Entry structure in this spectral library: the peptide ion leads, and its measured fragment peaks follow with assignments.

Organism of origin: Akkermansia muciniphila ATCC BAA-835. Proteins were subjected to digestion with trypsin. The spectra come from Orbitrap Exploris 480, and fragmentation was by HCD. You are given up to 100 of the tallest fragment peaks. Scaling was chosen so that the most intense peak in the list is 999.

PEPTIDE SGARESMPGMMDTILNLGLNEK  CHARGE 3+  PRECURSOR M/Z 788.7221
[101.071:58]
[102.055:77] [imm. E]
[104.053:435] [imm. M]
[110.071:142]
[120.081:85]
[129.102:295] [y1-H2O]
[147.113:76] [y1]
[155.081:93] [int(PG)]
[172.108:97]
[175.119:101]
[187.144:90]
[217.081:91] [int(ES)]
[219.080:61] [int(SM)]
[228.134:89] [int(LN)]
[258.147:62] [y2-H2O]
[276.156:77] [y2]
[286.119:61]
[330.112:129] [int(ESM-H2O)]
[348.123:92] [int(ESM)]
[373.172:78] [y3-NH3]
[390.198:257] [y3]
[437.196:115] [b9++]
[464.717:83]
[465.221:84]
[488.722:71]
[501.791:63]
[502.717:185] [b10++]
[503.201:88]
[503.300:97]
[514.932:60]
[532.190:267] [int(PGMMD)]
[557.283:203]
[560.305:523] [y5]
[563.289:203]
[580.962:216]
[588.269:75] [b6]
[615.222:142]
[633.233:89] [int(PGMMDT)]
[636.355:57]
[667.268:131] [b13-H2O++]
[667.773:167] [b13-H2O++ iso1]
[673.390:280] [y6]
[676.273:233] [b13++]
[688.880:69]
[689.357:59]
[691.320:171] [a7]
[701.308:65] [b7-H2O]
[702.859:88]
[703.370:63]
[719.314:999] [b7]
[723.818:57] [b14-H2O++]
[738.372:73]
[752.365:246]
[757.348:58]
[770.404:97] [y7-NH3]
[771.396:235]
[798.408:95]
[823.926:57]
[836.410:135]
[845.091:174]
[845.414:358]
[873.388:455] [b9]
[875.383:66]
[883.498:86] [y8-NH3]
[883.760:69]
[900.516:877] [y8]
[902.918:72] [b17++]
[903.420:96] [b17++ iso1]
[912.430:62]
[921.771:85]
[929.460:64]
[959.459:181]
[960.190:70]
[960.451:103]
[976.435:146] [a10]
[997.528:68]
[1004.430:623] [b10]
[1013.596:182] [y9]
[1021.512:69]
[1023.959:62]
[1033.585:83]
[1076.581:72]
[1088.495:166]
[1097.004:82]
[1097.489:104]
[1101.619:70]
[1114.648:154] [y10]
[1125.573:273]
[1126.098:68]
[1126.593:316]
[1135.465:146] [b11]
[1229.674:191] [y11]
[1231.688:63]
[1248.711:67]
[1250.487:120] [b12]
[1333.527:139] [b13-H2O]
[1335.518:69]
[1351.545:107] [b13]
[1360.713:56] [y12]
[1361.708:66] [y12 iso1]
Confidence in the match: 90%

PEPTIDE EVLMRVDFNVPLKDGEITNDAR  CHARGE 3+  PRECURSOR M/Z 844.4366
[110.053:30]
[120.081:62] [imm. F]
[129.102:411]
[133.728:24]
[133.741:35]
[136.076:24]
[175.119:81] [y1]
[183.114:32]
[183.149:119] [int(PL-CO)]
[201.124:127] [a2]
[211.144:98] [int(PL)]
[229.118:92] [b2]
[233.129:24]
[242.187:33] [int(LK)]
[246.156:791] [y2]
[262.120:44] [int(FN)]
[324.192:29] [b3-H2O]
[339.239:199] [int(PLK)]
[342.202:26] [b3]
[361.183:28] [y3]
[454.265:95] [int(PLKD)]
[475.224:38] [y4]
[495.758:34] [b8++]
[543.282:29]
[551.261:27] [y10-NH3++]
[552.779:150] [b9++]
[559.775:357] [y10++]
[559.881:26]
[576.273:181] [y5]
[588.316:35]
[593.306:27] [b10-H2O++]
[602.315:87] [b10++]
[616.309:57]
[616.819:38]
[624.789:40]
[632.318:28]
[640.334:60] [int(PLKDGE)]
[655.842:43] [y12-H2O++]
[656.339:55] [y12-NH3++]
[664.843:971] [y12++]
[689.357:196] [y6]
[713.877:26]
[714.375:168] [y13++]
[753.411:63]
[763.371:50]
[768.740:32]
[771.399:28] [y14++]
[801.420:27] [y21+++]
[818.402:91] [y7]
[819.940:47] [b14-H2O++]
[825.431:95] [b7-H2O]
[828.943:204] [b14++]
[830.432:37]
[833.081:29]
[835.410:83]
[835.906:112]
[836.428:34] [y15-NH3++]
[838.439:196] [parent-H2O+++]
[857.442:50]
[857.956:35]
[858.409:34]
[873.410:48]
[875.422:550] [y8]
[879.476:55]
[921.979:50] [b16++]
[922.482:69] [b16++ iso1]
[951.991:26] [y17++]
[971.490:32]
[972.488:103] [b8-H2O]
[975.515:38]
[978.527:24] [b17++]
[990.451:922] [y9]
[1021.510:29] [y18-NH3++]
[1038.545:26]
[1076.559:43] [a9]
[1079.594:35]
[1083.528:104]
[1085.568:44]
[1086.557:79]
[1087.040:24] [y19-NH3++]
[1095.568:26]
[1100.545:29] [y10-H2O]
[1104.550:648] [b9]
[1118.545:413] [y10]
[1134.573:30] [b20-H2O++]
[1135.074:52] [b20-NH3++]
[1143.581:311] [b20++]
[1152.099:43] [y20++]
[1157.616:27]
[1175.282:24]
[1175.624:530] [a10]
[1184.645:27]
[1185.614:52] [b10-H2O]
[1203.619:999] [b10]
[1231.623:194] [y11]
[1311.669:39]
[1328.679:617] [y12]
[1385.756:80] [a12]
[1413.756:183] [b12]
[1427.757:39] [y13]
Confidence in the match: 99%

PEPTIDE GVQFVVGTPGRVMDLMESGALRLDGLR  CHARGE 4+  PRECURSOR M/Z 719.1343
[101.071:310] [imm. Q]
[102.055:36] [imm. E]
[104.053:41] [imm. M]
[110.071:44]
[120.081:209] [imm. F]
[129.102:612] [a2]
[136.075:90]
[157.097:197] [b2]
[159.092:33]
[175.119:108] [y1]
[183.149:153]
[211.144:127]
[219.151:37] [int(FV-CO)]
[228.134:35] [int(VQ)]
[231.114:32] [int(VM)]
[247.145:33] [int(FV)]
[248.139:75] [int(QF-CO)]
[276.133:71] [int(QF)]
[285.156:402] [b3]
[339.203:33]
[345.224:209] [y3]
[358.173:61]
[363.214:67]
[375.203:51] [int(VQF)]
[404.231:45] [a4]
[415.199:38] [b4-NH3]
[432.223:203] [b4]
[477.270:32]
[486.272:51]
[503.298:58] [a5]
[514.269:35] [b5-NH3]
[529.311:128] [y10++]
[531.291:126] [b5]
[571.317:33]
[593.832:40] [y11++]
[630.358:56] [b6]
[675.615:163]
[675.864:241]
[676.108:279]
[676.352:125]
[690.363:41]
[696.035:221] [y19+++]
[704.389:32]
[714.639:43] [parent-H2O++++]
[714.887:61] [parent-NH3++++]
[715.139:45] [parent-NH3++++ iso1]
[715.379:73]
[715.893:192] [y13++]
[729.718:138] [y20+++]
[734.391:44]
[739.413:46]
[739.666:92]
[739.915:64]
[740.404:30]
[742.725:74]
[748.725:843] [y21+++]
[773.403:31] [y14++]
[775.739:38]
[776.088:82]
[781.750:999] [y22+++]
[800.427:61]
[808.767:35]
[814.776:637] [y23+++]
[816.084:88]
[820.910:34]
[830.467:44]
[831.467:46]
[845.448:52]
[849.454:38]
[857.796:45]
[858.124:79]
[863.794:697] [y24+++]
[872.998:82]
[888.464:28] [y16++]
[888.957:35]
[900.496:58]
[900.804:98]
[901.145:210]
[906.482:239] [y25+++]
[913.467:52]
[914.493:30]
[916.522:106]
[917.008:59]
[950.479:31]
[951.490:36]
[964.539:30]
[973.060:128]
[1000.004:68]
[1029.557:69]
[1030.103:48]
[1035.038:37] [y19-NH3++]
[1035.546:76] [y19-NH3++ iso1]
[1040.565:31]
[1050.048:43]
[1109.563:48]
[1114.582:32]
[1123.082:41]
[1123.590:73]
[1124.068:52]
[1237.651:37]
Confidence in the match: 99%